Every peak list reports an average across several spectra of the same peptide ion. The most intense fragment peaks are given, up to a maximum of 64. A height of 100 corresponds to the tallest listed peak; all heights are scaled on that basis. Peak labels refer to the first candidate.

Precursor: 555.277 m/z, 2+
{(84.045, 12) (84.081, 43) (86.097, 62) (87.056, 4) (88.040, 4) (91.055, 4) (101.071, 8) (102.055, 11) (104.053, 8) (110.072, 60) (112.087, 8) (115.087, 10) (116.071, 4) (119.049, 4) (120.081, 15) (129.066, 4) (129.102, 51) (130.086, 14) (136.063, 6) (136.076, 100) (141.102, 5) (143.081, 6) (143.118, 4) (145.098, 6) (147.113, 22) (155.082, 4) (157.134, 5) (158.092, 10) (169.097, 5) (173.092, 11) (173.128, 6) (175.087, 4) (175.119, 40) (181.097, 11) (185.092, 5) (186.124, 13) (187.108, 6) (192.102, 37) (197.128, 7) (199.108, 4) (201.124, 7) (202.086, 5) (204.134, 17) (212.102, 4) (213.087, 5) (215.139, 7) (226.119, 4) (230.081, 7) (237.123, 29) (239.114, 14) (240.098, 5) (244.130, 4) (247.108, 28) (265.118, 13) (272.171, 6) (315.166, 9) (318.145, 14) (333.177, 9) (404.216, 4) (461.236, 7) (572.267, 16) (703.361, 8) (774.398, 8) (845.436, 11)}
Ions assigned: imm. E-H2O = 84.045, imm. K-NH3 = 84.081, imm. L/I = 86.097, internal GA-CO = 101.071, imm. E = 102.055, internal AA-CO = 115.087, internal GA = 129.066, y1-H2O = 129.102, y1-NH3 = 130.086, imm. Y = 136.076, internal AA = 143.081, internal TA-CO = 145.098, y1 = 147.113, internal TA-H2O = 155.082, internal TA = 173.092, y2-H2O = 186.124, y2-NH3 = 187.108, y2 = 204.134, internal TAA-H2O = 226.119, a2 = 237.123, internal TAA = 244.130, b2-H2O = 247.108, b2 = 265.118, y3-H2O = 315.166, b3-H2O = 318.145, y3 = 333.177, y4 = 404.216, y5 = 461.236, y6-H2O = 572.267, y7 = 703.361, y8 = 774.398, y9 = 845.436
Match: YTAAIT[Formyl]GAEGK - secure, 99%
Calculated mass: 1108.5401 Da
Share of listed intensity explained: 64%
Source protein: Small ribosomal subunit protein bS6 (rpsF, P02358)
Location: 25-35
Residues the ladder does not order: Y1-T2, I5-T6

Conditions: The sample under study is from Escherichia coli. Spectra were acquired by HCD fragmentation.